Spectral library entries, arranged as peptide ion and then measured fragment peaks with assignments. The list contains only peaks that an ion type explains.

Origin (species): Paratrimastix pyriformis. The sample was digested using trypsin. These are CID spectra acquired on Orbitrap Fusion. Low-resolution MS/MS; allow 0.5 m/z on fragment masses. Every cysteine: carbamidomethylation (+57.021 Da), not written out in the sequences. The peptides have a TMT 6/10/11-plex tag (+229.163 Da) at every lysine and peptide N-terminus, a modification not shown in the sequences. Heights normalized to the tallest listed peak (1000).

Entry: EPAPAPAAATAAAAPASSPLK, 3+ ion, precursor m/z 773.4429
376.3 [25] [y_1] / 464.9 [73] [y_7^2] / 500.5 [21] [y_8^2] / 544.8 [42] [b_10-18^2] / 553.9 [33] [b_10^2] /
580.4 [242] [b_11-18^2] / 586.4 [205] [y_3] / 587.4 [26] [y_3 isotope] / 589.2 [84] [b_11^2] / 624.9 [395] [b_12^2] /
660.4 [818] [b_13^2] / 673.5 [86] [y_4] / 696.0 [1000] [b_14^2] / 760.4 [47] [y_5] / 823.4 [38] [b_17^2] /
858.1 [83] [b_18-18^2] / 867.0 [25] [b_18^2] / 910.5 [23] [y_7-18] / 928.7 [930] [y_7] / 999.6 [113] [y_8] /
1070.6 [42] [y_9] / 1319.8 [19] [b_13] / 1390.9 [68] [b_14] / 1391.8 [20] [b_14 isotope]
Estimated confidence: very high, 99%

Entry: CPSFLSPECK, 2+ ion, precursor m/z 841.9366
362.3 [211] [a_1] / 376.4 [69] [y_1] / 390.3 [413] [b_1] / 536.3 [226] [y_2] / 574.3 [47] [b_3] /
665.4 [53] [y_3] / 693.4 [63] [a_4] / 703.5 [45] [b_4-18] / 721.4 [267] [b_4] / 762.4 [712] [y_4] /
833.0 [238] [parent-18^2] / 834.5 [193] [b_5] / 849.4 [234] [y_5] / 921.5 [373] [b_6] / 962.5 [112] [y_6] /
1109.6 [64] [y_7] / 1147.6 [131] [b_8] / 1196.8 [45] [y_8] / 1293.8 [1000] [y_9] / 1294.7 [108] [y_9 isotope] /
1307.8 [47] [b_9]
Estimated confidence: very high, 99%

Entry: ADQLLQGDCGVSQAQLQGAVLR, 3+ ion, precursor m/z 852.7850
288.3 [223] [y_2] / 387.4 [294] [y_3] / 458.3 [92] [y_4] / 515.4 [566] [y_5] / 586.0 [160] [y_11^2] /
643.3 [392] [y_6] / 644.4 [213] [y_6 isotope] / 657.3 [184] [b_4] / 693.7 [180] [b_11^2] / 756.4 [276] [y_7] /
770.4 [304] [b_5] / 771.4 [143] [b_5 isotope] / 821.0 [101] [y_16-18^2] / 837.2 [829] [b_14^2] / 884.5 [292] [y_8] /
885.6 [191] [y_8 isotope] / 898.5 [319] [b_6] / 899.6 [154] [b_6 isotope] / 901.2 [132] [b_15^2] / 955.6 [315] [y_9 or b_7] /
957.8 [1000] [b_16^2] / 1021.6 [98] [b_17^2] / 1050.1 [184] [b_18^2] / 1070.5 [90] [b_8] / 1083.7 [95] [y_10] /
1086.0 [569] [b_19^2] / 1170.7 [286] [y_11] / 1171.8 [215] [y_11 isotope] / 1192.1 [313] [b_21^2] / 1386.8 [276] [b_11] /
1387.8 [237] [b_11 isotope]
Estimated confidence: very high, 99%

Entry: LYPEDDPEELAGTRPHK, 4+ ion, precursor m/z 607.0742
383.8 [33] [y_4^2] / 434.4 [82] [y_5^2] / 462.9 [808] [y_6^2] / 488.8 [916] [y_11^3] / 498.4 [1000] [y_7^2] /
506.4 [302] [b_2] / 507.4 [43] [b_2 isotope] / 527.1 [162] [y_12^3] / 530.4 [98] [b_7^2] / 555.0 [545] [y_8^2] /
565.5 [62] [y_13^3] / 585.8 [56] [b_8-18^2] / 594.9 [157] [b_8^2] / 619.5 [419] [y_9^2] / 640.8 [38] [y_15^3] /
659.4 [257] [b_9^2] / 684.1 [220] [y_10^2] / 716.0 [135] [b_10^2] / 732.6 [438] [y_11^2 or b_4] / 790.1 [47] [y_12^2] /
847.7 [185] [y_13^2 or b_5] / 962.5 [529] [b_6] / 963.5 [157] [b_6 isotope] / 1188.6 [34] [b_8] / 1317.7 [45] [b_9]
Estimated confidence: very high, 99%